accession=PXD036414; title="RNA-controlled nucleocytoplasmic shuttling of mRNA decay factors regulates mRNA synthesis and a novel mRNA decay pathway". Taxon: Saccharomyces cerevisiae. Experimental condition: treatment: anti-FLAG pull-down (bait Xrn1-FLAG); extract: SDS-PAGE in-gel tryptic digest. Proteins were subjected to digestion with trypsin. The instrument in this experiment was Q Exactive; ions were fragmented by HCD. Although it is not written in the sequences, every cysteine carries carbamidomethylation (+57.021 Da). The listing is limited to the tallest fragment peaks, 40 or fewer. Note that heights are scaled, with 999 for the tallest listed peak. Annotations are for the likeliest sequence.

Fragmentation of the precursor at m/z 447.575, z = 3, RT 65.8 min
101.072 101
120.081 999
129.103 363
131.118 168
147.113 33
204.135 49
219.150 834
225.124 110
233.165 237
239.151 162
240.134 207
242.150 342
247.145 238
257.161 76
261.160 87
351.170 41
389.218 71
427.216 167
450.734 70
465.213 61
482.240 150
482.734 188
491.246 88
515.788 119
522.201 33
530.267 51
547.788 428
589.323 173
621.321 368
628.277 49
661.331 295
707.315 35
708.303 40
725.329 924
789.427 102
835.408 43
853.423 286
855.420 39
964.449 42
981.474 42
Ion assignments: 147.113 y1 +K, 204.135 y2 +G, 351.170 y3 +M[+15.9949], 465.213 y4 +N, 628.277 y5 +Y, 725.329 y6 +P, 853.423 y7 +K, 427.216 y7^2, 491.246 y8^2 +Q, 547.788 y9^2 +L, 621.321 y10^2 +F, 247.145 b2 +VF, 129.103 y1-18, 661.331 y6-64, 708.303 y6-17, 789.427 y7-64, 964.449 y8-17, 482.734 y8-17^2, 515.788 y9-64^2, 589.323 y10-64^2, 219.150 a2, 233.165 int. FL-28, 242.150 int. LQ, 257.161 int. QK, 261.160 int. FL, 389.218 int. FLQ, 522.201 int. PYNM[+15.9949], 101.072 imm Q, 120.081 imm F
Suggested sequence: VFLQKPYNM[+15.9949]GK [secure, 99%]
Molecular formula: C62H97N15O16S
Intensity explained: 86%
Cleavages seen: 10 of 10
Species: Saccharomyces cerevisiae
Order not shown by the fragments: none